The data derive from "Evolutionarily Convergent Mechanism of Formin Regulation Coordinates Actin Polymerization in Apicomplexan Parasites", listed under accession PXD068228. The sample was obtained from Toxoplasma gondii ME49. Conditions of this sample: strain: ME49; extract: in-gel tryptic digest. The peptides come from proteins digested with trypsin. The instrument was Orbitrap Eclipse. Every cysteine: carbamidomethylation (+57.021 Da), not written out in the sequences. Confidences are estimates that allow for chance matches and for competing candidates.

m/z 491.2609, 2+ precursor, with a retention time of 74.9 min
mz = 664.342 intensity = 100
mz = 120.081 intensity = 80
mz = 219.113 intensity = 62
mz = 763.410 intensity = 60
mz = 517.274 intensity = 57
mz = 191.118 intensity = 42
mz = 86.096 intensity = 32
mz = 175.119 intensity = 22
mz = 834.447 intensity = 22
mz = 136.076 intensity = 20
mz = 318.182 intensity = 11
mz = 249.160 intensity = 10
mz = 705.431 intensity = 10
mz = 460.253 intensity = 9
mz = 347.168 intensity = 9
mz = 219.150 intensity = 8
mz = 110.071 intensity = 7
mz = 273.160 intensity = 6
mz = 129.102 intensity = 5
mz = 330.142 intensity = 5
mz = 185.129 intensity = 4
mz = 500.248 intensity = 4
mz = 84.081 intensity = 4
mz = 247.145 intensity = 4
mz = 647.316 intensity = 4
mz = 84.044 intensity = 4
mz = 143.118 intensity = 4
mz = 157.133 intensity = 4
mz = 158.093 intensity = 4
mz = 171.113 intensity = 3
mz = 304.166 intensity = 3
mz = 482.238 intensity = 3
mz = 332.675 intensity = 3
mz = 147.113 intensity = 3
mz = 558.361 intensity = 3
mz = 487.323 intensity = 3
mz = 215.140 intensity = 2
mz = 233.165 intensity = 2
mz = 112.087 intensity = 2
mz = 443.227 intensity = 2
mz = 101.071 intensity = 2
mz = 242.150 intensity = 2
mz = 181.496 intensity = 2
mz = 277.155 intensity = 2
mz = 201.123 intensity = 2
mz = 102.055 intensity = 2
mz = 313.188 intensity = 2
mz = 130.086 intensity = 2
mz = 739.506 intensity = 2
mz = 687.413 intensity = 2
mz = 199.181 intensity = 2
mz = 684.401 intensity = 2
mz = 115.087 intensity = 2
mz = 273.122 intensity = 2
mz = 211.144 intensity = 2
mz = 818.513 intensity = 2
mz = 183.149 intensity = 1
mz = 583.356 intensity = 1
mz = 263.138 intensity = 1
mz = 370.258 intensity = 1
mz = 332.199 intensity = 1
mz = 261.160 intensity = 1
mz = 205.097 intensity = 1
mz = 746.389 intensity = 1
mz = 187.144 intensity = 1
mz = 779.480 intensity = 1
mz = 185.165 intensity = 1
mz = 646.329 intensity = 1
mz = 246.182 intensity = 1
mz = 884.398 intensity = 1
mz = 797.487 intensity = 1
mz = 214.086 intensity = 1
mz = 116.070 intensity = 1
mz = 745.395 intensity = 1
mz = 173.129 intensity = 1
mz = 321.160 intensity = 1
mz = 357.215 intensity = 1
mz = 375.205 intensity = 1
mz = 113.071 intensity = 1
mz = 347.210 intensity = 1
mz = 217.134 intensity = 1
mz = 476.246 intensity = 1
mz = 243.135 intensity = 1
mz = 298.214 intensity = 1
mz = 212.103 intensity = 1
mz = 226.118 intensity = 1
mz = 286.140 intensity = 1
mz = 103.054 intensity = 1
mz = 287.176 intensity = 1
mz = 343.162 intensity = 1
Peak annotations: 175.119 y1 +R, 347.168 y3 +GD, 460.253 y4 +L, 517.274 y5 +G, 664.342 y6 +F, 332.675 y6++, 763.410 y7 +V, 834.447 y8 +A, 219.113 b2 +FA, 318.182 b3 +V, 158.093 y1-NH3, 273.122 y2-NH3, 330.142 y3-NH3, 443.227 y4-NH3, 500.248 y5-NH3, 646.329 y6-H2O, 647.316 y6-NH3, 745.395 y7-H2O, 746.389 y7-NH3, 191.118 a2, 143.118 internal AV-CO, 171.113 internal AV, 205.097 internal FG, 219.150 internal VF-CO, 247.145 internal VF, 286.140 internal LGD, 304.166 internal VFG, 343.162 internal GLGD, 375.205 internal AVFG, 86.096 imm. L/I, 112.087 imm. R-NH3, 120.081 imm. F
Top candidate: FAVFGLGDR
Reliability: confident
Other possibilities: none close
Mods: none
Calculated monoisotopic mass: 980.5080 Da
Precursor error: -0.7 ppm
Matched intensity: 79%
Bond coverage: 7 of 8
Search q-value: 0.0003
Protein: Flavodoxin domain-containing protein (TGME49_249320, A0A125YFL0)
Precursor neutral mass: 980.507 Da
Residues the ladder does not order: G7-D8